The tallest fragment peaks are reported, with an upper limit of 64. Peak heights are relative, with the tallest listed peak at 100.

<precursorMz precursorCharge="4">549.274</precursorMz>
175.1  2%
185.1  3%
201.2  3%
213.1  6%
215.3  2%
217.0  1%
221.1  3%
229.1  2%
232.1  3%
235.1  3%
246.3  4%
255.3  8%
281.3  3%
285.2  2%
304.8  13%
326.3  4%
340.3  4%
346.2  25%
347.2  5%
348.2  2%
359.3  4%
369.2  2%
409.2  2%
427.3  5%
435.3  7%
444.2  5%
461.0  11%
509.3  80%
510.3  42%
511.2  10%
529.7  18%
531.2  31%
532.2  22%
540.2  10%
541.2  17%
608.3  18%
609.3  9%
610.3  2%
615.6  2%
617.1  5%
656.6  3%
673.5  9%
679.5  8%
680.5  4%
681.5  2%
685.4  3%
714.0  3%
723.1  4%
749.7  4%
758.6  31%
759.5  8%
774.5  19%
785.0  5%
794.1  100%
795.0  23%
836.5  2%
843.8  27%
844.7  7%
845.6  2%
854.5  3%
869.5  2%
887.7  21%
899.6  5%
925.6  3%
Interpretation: DIGAELKREESESAAVYNGR
Posterior probability: 99%
Chemical formula: C91H148N28O35
Theoretical neutral mass: 2193.0662 Da
Intensity explained: 47%
Bonds covered: 7 of 19
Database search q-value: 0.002
Protein match: Transcription regulatory protein SNF2 (SNF2, P22082)
Residues: 1330-1349
Taxon: Saccharomyces cerevisiae
Order taken from the database: D1-I2, G3-A14
Fragment matches: y_1 at 175.1 | a_2 at 201.2 | b_2 at 229.1 | y_2 at 232.1 | y_5²⁺ at 304.8 | y_3 at 346.2 | y_4 at 509.3 | b_15³⁺ at 529.7 | y_5 at 608.3 | y_5 isotope at 609.3 | b_14²⁺ at 758.6 | b_15²⁺ at 794.1 | b_16²⁺ at 843.8

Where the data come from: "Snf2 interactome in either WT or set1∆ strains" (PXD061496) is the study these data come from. The biological source of the sample is Saccharomyces cerevisiae. Sample conditions: material: Snf2-GFP affinity purification; extract: GFP nanobody pull-down, in-gel trypsin digest. Digestion of the proteins employed trypsin. The experiment used Orbitrap Fusion as its mass spectrometer. Fragment tolerance: 0.5 m/z.